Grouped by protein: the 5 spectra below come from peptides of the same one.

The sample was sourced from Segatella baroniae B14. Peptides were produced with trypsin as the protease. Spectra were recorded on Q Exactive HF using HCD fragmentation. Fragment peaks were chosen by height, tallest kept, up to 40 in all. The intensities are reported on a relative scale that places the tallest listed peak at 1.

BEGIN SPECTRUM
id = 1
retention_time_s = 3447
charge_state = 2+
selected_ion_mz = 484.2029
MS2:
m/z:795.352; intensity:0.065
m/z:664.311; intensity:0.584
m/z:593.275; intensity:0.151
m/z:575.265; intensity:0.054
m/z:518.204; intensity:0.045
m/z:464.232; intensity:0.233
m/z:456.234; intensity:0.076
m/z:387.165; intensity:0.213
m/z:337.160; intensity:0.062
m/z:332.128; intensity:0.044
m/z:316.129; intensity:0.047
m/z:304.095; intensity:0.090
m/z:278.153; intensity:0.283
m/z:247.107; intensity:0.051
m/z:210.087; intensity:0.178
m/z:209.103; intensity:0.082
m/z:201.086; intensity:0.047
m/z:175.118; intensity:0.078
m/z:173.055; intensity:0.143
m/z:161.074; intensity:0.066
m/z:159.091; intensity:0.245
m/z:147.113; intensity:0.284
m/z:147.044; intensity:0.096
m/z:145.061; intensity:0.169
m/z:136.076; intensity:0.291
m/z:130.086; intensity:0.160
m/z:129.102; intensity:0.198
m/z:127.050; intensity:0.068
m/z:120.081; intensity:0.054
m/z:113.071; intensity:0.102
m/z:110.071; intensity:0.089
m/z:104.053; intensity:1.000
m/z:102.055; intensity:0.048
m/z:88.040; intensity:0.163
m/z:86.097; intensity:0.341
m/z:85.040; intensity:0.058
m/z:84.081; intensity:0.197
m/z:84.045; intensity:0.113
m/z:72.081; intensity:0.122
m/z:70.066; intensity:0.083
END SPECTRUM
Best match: DGMAEWMK
Confidence: 0.99
Could also be: n/a
Interpreted peaks: 104.053: imm M, 664.311: y5, 147.113: y1, 278.153: y2, 159.091: imm W, 464.232: y3, 387.165: int AEW, 129.102: y1-H2O, 84.081: imm K-NH3, 145.061: a2, 88.040: a1, 130.086: y1-NH3, 593.275: y4, 173.055: b2, 84.045: imm E-H2O, 304.095: b3, 795.352: y6, 575.265: y4-H2O, 102.055: imm E, 316.129: int EW, 201.086: int AE, 518.204: int MAEW, 332.128: int MAE

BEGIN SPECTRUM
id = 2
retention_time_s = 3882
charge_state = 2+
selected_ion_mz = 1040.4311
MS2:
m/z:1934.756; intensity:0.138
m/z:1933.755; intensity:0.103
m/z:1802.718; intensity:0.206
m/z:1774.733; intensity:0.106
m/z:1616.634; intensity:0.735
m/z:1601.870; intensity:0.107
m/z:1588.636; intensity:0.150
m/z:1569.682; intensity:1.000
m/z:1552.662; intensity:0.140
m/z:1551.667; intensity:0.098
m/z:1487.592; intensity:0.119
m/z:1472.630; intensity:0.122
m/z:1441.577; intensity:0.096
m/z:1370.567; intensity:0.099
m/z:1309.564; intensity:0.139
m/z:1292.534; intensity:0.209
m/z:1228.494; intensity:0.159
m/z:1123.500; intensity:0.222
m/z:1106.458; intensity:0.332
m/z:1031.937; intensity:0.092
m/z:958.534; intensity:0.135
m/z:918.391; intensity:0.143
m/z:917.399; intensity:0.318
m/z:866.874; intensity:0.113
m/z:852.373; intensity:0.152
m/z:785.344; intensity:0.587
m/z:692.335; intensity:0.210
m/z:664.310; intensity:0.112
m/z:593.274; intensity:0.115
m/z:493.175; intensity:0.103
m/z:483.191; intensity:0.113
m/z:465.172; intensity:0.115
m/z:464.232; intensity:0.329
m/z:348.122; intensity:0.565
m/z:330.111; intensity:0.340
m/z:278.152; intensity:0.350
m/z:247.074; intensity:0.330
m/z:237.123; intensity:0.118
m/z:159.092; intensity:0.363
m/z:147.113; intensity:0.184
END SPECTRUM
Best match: MDTYPYADRDGMAEWMK
Confidence: 0.99
Could also be: n/a
Interpreted peaks: 1569.682: y13, 1616.634: b14, 785.344: y13²⁺, 348.122: b3, 159.092: imm W, 278.152: y2, 330.111: b3-H2O, 247.074: b2, 464.232: y3, 917.399: y15²⁺, 1123.500: y9, 1292.534: y11-NH3, 1802.718: b15, 147.113: y1, 1228.494: b10, 852.373: y7, 1588.636: a14, 1552.662: y13-NH3, 1309.564: y11, 1934.756: b16+i, 1472.630: y12, 1487.592: b13, 593.274: y4, 866.874: y14²⁺, 664.310: y5, 493.175: b4-H2O, 1933.755: b16, 1551.667: y13-H2O

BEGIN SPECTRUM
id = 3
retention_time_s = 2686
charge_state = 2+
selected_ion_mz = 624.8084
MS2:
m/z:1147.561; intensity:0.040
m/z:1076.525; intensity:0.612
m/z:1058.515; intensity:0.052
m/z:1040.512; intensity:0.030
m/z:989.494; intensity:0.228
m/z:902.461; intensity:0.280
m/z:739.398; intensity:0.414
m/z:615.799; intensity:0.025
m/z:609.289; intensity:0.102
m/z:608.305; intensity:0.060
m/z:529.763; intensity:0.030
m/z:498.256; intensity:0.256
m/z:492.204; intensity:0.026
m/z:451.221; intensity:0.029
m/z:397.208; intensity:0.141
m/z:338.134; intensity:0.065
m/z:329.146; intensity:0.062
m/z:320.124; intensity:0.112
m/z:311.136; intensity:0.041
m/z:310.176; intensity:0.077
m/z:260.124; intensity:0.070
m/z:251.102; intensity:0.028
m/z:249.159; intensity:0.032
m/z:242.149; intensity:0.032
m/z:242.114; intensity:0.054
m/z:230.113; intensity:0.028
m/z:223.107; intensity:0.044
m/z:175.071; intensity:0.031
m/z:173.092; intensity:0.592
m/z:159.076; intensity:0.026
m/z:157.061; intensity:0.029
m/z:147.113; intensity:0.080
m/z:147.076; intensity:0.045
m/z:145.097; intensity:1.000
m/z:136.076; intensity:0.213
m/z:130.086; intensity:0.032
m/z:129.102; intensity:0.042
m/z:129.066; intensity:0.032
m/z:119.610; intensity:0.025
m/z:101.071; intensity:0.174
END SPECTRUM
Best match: TASSYLQTSYK
Confidence: 0.99
Could also be: n/a
Interpreted peaks: 145.097: a2, 1076.525: y9, 173.092: b2, 739.398: y6, 902.461: y7, 498.256: y4, 989.494: y8, 136.076: imm Y, 101.071: imm Q, 397.208: y3, 320.124: int SSY-H2O, 609.289: y5-NH3, 147.113: y1, 310.176: y2, 260.124: b3, 338.134: int SSY, 329.146: b4-H2O, 608.305: y5-H2O, 242.114: b3-H2O, 1058.515: y9-H2O, 147.076: int SS-CO, 223.107: int SY-CO, 129.102: y1-H2O, 1147.561: y10, 130.086: y1-NH3, 242.149: int LQ, 175.071: int SS, 529.763: y9-H2O²⁺, 451.221: int SSYL, 157.061: int SS-H2O, 230.113: int QT, 251.102: int SY, 492.204: b5-H2O, 159.076: int AS, 615.799: prec-H2O²⁺

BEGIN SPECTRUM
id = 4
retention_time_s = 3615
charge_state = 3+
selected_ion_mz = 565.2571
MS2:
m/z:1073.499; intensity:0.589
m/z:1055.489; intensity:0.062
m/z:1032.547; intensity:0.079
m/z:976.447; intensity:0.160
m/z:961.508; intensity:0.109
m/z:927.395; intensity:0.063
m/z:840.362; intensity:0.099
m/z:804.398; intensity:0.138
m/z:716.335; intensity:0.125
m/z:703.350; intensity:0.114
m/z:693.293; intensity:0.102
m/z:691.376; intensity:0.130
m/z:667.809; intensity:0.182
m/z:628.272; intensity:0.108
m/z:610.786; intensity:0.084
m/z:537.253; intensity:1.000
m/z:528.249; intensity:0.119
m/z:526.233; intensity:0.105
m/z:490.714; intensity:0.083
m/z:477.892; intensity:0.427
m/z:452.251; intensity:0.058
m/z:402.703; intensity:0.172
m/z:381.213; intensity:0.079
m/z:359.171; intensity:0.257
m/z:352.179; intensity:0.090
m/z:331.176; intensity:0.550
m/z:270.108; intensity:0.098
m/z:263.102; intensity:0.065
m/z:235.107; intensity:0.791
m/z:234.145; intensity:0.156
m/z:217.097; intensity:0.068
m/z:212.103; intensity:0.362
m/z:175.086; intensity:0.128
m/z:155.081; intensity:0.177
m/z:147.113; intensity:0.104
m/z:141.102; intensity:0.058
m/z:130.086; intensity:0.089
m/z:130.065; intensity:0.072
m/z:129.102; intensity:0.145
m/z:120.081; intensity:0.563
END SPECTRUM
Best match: DFPGGFPGDTHNAFSK
Confidence: 0.99
Could also be: n/a
Interpreted peaks: 537.253: y10²⁺, 235.107: a2, 1073.499: y10, 120.081: imm F, 477.892: y14³⁺, 212.103: int PGG, 359.171: int FPGG, 667.809: y13²⁺, 155.081: int PG, 402.703: y7²⁺, 976.447: y9, 234.145: y2, 129.102: y1-H2O, 804.398: y7, 716.335: y14²⁺, 528.249: y10-H2O²⁺, 703.350: y6, 147.113: y1, 270.108: int PGD, 352.179: y6²⁺, 130.086: y1-NH3, 610.786: y11²⁺, 381.213: y3, 263.102: b2, 1055.489: y10-H2O, 452.251: y4

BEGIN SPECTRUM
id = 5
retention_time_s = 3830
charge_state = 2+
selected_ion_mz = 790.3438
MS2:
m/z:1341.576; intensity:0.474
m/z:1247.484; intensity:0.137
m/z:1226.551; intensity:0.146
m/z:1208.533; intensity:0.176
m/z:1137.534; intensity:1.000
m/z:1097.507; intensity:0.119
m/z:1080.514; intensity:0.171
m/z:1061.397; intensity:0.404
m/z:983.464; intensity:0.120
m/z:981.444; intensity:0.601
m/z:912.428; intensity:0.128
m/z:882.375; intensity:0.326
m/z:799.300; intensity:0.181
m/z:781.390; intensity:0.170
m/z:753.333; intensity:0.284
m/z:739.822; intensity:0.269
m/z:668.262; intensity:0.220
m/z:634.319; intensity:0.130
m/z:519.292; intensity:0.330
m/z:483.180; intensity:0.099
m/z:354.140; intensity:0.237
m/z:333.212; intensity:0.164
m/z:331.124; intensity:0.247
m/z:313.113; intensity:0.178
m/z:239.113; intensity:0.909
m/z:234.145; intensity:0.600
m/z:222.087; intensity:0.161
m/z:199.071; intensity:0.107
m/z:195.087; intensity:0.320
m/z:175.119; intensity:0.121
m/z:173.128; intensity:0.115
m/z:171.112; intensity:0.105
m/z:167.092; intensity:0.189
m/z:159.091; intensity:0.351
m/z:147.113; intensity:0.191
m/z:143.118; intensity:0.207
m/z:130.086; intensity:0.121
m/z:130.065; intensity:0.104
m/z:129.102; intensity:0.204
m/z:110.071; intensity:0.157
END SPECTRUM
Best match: THDENAMFDWVSK
Confidence: 0.99
Could also be: n/a
Interpreted peaks: 239.113: b2, 234.145: y2, 1341.576: y11, 1061.397: b9, 159.091: imm W, 519.292: y4, 739.822: y12²⁺, 354.140: b3, 668.262: b6, 129.102: y1-H2O, 147.113: y1, 799.300: b7, 1208.533: y10-H2O, 781.390: y6, 333.212: y3, 110.071: imm H, 1226.551: y10, 1247.484: b10, 634.319: y5, 912.428: y7, 130.086: y1-NH3, 983.464: y8, 1097.507: y9, 483.180: b4
Likely also present: DTNIGVVEGMQFDR [z=2] - 175.119: y1, 331.124: b3, 753.333: y6, 882.375: y7, 981.444: y8, 1080.514: y9, 1137.534: y10

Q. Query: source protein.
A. Putative glycosyl hydrolase, family 13 (PBR_0338, D8DXY9).

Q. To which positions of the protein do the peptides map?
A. TASSYLQTSYK (284-294), MDTYPYADRDGMAEWMK (352-368), DGMAEWMK (361-368), DFPGGFPGDTHNAFSK (513-528), THDENAMFDWVSK (532-544).

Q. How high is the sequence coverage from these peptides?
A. 9% of the sequence (57 out of 637 residues).